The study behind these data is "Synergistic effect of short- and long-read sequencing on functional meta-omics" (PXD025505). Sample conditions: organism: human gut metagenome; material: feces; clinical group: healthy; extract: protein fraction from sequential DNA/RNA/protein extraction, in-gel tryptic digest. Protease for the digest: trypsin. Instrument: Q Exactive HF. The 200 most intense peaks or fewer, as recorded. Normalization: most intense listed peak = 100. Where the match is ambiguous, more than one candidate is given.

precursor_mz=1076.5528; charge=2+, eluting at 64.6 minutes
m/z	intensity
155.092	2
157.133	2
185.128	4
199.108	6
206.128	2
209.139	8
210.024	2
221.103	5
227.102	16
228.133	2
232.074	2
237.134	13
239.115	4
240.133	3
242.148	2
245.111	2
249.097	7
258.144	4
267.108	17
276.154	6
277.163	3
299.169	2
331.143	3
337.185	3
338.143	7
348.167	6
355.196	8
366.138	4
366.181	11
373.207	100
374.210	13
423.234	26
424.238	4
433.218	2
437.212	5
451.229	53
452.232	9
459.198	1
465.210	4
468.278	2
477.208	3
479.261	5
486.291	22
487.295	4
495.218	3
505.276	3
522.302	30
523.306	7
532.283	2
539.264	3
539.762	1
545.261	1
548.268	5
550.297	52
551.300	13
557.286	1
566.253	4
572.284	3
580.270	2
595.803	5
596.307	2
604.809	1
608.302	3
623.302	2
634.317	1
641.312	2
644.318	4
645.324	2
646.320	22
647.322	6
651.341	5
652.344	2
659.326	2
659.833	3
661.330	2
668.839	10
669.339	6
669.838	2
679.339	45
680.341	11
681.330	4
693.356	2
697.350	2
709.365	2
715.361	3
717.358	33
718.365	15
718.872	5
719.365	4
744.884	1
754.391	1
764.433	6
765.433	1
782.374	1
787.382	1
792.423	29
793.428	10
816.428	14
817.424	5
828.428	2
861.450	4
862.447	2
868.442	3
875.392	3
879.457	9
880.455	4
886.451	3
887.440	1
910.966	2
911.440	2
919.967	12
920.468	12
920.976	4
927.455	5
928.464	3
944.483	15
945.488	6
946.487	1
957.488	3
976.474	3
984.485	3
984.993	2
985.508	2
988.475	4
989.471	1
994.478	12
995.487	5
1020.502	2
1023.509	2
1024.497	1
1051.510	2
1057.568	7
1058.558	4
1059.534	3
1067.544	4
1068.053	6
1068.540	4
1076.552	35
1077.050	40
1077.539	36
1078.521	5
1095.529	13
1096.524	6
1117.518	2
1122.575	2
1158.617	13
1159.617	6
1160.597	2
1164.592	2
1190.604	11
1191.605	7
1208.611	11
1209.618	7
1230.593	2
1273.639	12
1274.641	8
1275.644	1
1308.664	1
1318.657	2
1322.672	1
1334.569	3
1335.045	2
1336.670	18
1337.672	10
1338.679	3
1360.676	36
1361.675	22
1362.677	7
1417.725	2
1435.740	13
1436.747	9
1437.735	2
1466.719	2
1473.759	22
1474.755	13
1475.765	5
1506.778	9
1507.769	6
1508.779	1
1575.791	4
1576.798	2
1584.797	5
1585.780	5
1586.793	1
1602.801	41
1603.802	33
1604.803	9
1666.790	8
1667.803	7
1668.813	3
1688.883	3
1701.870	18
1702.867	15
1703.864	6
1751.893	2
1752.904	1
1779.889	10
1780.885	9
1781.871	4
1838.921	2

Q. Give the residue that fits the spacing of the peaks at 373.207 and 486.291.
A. Measured gap 113.084 versus residue mass 113.084: a match to leucine or isoleucine (L/I).

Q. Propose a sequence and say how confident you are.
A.
* LAEHVELSDTIQVAC[+57.0215]LPEK, 99%

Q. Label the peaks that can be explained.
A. 157.133 is a2; 185.128 is b2; 199.108 is internal PE-CO; 209.139 is internal HV-CO; 227.102 is internal PE; 228.133 is internal QV; 232.074 is internal AC[+57.0215]; 237.134 is internal HV; 239.115 is internal EH-CO; 242.148 is internal IQ; 249.097 is internal EH-H2O; 258.144 is y2-H2O; 267.108 is internal EH; 276.154 is y2; 299.169 is internal QVA; 331.143 is internal VAC[+57.0215]; 338.143 is internal AEH; 355.196 is y3-H2O; 373.207 is y3; 374.210 is y3 M+1; 423.234 is a4; 424.238 is a4 M+1; 433.218 is b4-H2O; 437.212 is internal AEHV; 451.229 is b4; 452.232 is b4 M+1; 459.198 is internal QVAC[+57.0215]; 468.278 is y4-H2O; 479.261 is internal HVEL; 486.291 is y4; 487.295 is y4 M+1; 495.218 is internal EHVE; 522.302 is a5; 523.306 is a5 M+1; 532.283 is b5-H2O; 539.264 is b10-H2O(2+); 539.762 is b10-H2O(2+) M+1; 548.268 is b10(2+); 550.297 is b5; 551.300 is b5 M+1; 595.803 is b11-H2O(2+); 596.307 is b11-H2O(2+) M+1; 604.809 is b11(2+); 646.320 is y5; 647.322 is y5 M+1; 651.341 is a6; 652.344 is a6 M+1; 659.833 is b12-H2O(2+); 661.330 is b6-H2O; 668.839 is b12(2+); 669.339 is b12(2+) M+1; 669.838 is b12(2+) M+2; 679.339 is b6; 680.341 is b6 M+1; 709.365 is b13-H2O(2+); 717.358 is y6; 718.365 is y6 M+1; 719.365 is y6 M+2; 744.884 is b14-H2O(2+); 764.433 is a7; 765.433 is a7 M+1; 792.423 is b7; 793.428 is b7 M+1; 816.428 is y7; 861.450 is b8-H2O; 862.447 is b8-H2O M+1; 879.457 is b8; 880.455 is b8 M+1; 910.966 is y16-H2O(2+); 919.967 is y16(2+); 920.468 is y16(2+) M+1; 920.976 is y16(2+) M+2; 927.455 is y8-NH3; 928.464 is y8-NH3 M+1; 944.483 is y8; 945.488 is y8 M+1; 946.487 is y8 M+2; 976.474 is b9-H2O; 984.485 is y17(2+); 984.993 is y17(2+) M+1; 994.478 is b9; 995.487 is b9 M+1; 1057.568 is y9; 1067.544 is precursor-H2O(2+); 1068.053 is precursor-H2O(2+) M+1; 1076.552 is precursor(2+); 1077.050 is precursor(2+) M+1; 1095.529 is b10; 1096.524 is b10 M+1; 1158.617 is y10; 1159.617 is y10 M+1; 1190.604 is b11-H2O; 1191.605 is b11-H2O M+1; 1208.611 is b11; 1209.618 is b11 M+1; 1273.639 is y11; 1274.641 is y11 M+1; 1275.644 is y11 M+2; 1318.657 is b12-H2O; 1336.670 is b12; 1337.672 is b12 M+1; 1338.679 is b12 M+2; 1360.676 is y12; 1361.675 is y12 M+1; 1362.677 is y12 M+2; 1417.725 is b13-H2O; 1435.740 is b13; 1436.747 is b13 M+1; 1473.759 is y13; 1474.755 is y13 M+1; 1475.765 is y13 M+2; 1506.778 is b14; 1507.769 is b14 M+1; 1508.779 is b14 M+2; 1584.797 is y14-H2O; 1585.780 is y14-NH3; 1586.793 is y14-NH3 M+1; 1602.801 is y14; 1603.802 is y14 M+1; 1604.803 is y14 M+2; 1701.870 is y15; 1702.867 is y15 M+1; 1703.864 is y15 M+2; 1751.893 is a16; 1752.904 is a16 M+1; 1779.889 is b16; 1780.885 is b16 M+1; 1838.921 is y16

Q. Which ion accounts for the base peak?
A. The peak at m/z 373.207 comes from y3, that is, the last 3 residues (PEK), charge 1+.

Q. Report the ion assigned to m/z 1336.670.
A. m/z 1336.670 represents b12, namely the first 12 residues (LAEHVELSDTIQ), charge 1+.

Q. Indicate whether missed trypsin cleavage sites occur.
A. It has none.

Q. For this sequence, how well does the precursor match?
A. m/z (calc) = 1076.5514; error = +1.3 ppm.